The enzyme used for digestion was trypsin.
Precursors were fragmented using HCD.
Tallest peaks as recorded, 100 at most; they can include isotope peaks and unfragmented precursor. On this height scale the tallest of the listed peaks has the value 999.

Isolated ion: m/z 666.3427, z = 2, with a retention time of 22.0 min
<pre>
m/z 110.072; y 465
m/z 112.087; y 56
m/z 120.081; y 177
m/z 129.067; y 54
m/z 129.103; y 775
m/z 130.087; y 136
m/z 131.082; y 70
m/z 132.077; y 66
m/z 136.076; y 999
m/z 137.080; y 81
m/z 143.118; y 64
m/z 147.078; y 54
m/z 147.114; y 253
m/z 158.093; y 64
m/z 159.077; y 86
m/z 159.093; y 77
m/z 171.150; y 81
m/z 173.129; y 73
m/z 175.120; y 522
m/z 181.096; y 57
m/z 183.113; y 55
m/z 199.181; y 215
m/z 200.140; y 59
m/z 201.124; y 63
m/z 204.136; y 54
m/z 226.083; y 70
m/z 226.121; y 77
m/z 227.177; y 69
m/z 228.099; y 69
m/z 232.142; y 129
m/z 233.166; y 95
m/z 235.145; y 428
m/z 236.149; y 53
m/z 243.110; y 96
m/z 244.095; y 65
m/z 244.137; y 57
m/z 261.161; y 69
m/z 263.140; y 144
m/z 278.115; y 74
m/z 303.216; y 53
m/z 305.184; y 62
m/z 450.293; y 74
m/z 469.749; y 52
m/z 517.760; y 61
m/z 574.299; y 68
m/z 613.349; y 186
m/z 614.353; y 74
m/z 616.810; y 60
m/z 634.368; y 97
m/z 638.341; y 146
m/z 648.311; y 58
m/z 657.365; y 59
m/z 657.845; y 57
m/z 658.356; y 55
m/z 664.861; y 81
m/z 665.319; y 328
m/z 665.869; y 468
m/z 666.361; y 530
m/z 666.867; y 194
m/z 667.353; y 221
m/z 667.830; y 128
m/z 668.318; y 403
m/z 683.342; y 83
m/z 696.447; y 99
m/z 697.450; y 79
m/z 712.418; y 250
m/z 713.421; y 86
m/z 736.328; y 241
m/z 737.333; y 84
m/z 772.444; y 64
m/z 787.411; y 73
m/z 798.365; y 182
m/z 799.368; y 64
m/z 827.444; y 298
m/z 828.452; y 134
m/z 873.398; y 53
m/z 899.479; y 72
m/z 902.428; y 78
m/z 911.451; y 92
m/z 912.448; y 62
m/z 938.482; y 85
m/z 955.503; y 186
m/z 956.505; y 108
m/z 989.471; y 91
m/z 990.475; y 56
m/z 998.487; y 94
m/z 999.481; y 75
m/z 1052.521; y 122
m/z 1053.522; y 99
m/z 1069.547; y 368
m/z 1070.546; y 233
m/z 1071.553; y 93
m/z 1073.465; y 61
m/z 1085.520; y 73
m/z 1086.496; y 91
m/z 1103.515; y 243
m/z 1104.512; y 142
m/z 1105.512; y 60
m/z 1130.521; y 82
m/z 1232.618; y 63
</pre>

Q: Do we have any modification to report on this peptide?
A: The answer is no.

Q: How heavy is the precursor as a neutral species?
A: M = (m/z − 1.00728) × 2 = 1330.671 Da.

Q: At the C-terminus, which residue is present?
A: The residue is arginine (R).

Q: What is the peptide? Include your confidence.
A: VYNQDVYFKR
Confidence in the match: 99%

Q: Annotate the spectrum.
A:
* 175.120 = y1
* 303.216 = y2
* 613.349 = y4
* 712.418 = y5
* 827.444 = y6
* 955.503 = y7
* 1069.547 = y8
* 1232.618 = y9
* 616.810 = y9++
* 263.140 = b2
* 158.093 = y1-NH3
* 938.482 = y7-NH3
* 1052.521 = y8-NH3
* 235.145 = a2
* 112.087 = imm R-NH3
* 120.081 = imm F
* 136.076 = imm Y
* 137.080 = imm Y 13C
* 236.149 = a2 13C
* 614.353 = y4 13C
* 713.421 = y5 13C
* 828.452 = y6 13C
* 956.505 = y7 13C
* 1053.522 = y8-NH3 13C
* 1070.546 = y8 13C
* 1071.553 = y8 13C2
Likely co-fragmented peptide: IINSDNVQEAAR (2+), giving b2 227.177, y5 574.299, y7 787.411, y9 989.471, y10 1103.515